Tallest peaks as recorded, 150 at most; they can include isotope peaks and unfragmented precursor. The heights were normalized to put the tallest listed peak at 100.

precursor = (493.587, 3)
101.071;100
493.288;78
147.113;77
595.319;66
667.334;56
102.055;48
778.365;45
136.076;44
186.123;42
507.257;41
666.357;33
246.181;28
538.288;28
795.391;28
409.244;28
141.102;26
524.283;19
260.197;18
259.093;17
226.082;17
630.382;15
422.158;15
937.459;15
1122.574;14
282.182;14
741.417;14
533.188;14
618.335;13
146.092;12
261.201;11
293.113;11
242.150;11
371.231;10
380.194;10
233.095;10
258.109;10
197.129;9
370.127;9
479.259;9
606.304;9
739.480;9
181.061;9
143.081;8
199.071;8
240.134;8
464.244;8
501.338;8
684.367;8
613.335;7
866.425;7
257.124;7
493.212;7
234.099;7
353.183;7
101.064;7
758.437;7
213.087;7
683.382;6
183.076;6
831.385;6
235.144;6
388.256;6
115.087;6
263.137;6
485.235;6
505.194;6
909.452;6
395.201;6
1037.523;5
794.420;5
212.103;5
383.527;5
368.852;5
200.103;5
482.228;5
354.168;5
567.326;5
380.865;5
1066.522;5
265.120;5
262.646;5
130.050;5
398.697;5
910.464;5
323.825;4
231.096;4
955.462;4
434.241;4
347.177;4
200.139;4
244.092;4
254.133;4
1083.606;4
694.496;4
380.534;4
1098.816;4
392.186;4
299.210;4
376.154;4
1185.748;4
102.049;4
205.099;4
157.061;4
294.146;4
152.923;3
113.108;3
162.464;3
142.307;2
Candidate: ENLK[+57.0215]AAQEEYVK (90%)
Mods: carbamidomethylation on K4 | Elemental formula: C64H103N17O23 | Matched intensity: 55% | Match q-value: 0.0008 | Precursor neutral mass: 1477.739 Da | Order not shown by the fragments: E1-N2
Ion assignments: 101.071 -> immonium Q; 147.113 -> y1; 595.319 -> b5-H2O; 667.334 -> y5; 102.055 -> a1; 778.365 -> y6-NH3; 136.076 -> immonium Y; 666.357 -> b6-H2O; 246.181 -> y2; 538.288 -> y4; 795.391 -> y6; 409.244 -> y3; 524.283 -> b4-H2O; 259.093 -> internal EE; 226.082 -> b2-H2O; 422.158 -> internal EEY; 937.459 -> y8; 1122.574 -> y9; 618.335 -> y10++; 293.113 -> internal EY; 258.109 -> internal QE; 143.081 -> internal AA; 684.367 -> b6; 613.335 -> b5; 866.425 -> y7; 115.087 -> internal AA-CO; 263.137 -> b4-NH3++; 794.420 -> b7-H2O; 200.103 -> internal AQ; 265.120 -> internal EY-CO; 262.646 -> b4-H2O++; 231.096 -> internal EE-CO; 244.092 -> b2; 299.210 -> internal LK[+57.0215]

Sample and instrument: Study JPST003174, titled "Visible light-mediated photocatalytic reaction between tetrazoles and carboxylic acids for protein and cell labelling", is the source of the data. Recorded for this sample: material: aldolase protein. enzyme=trypsin. Ions fragmented via HCD.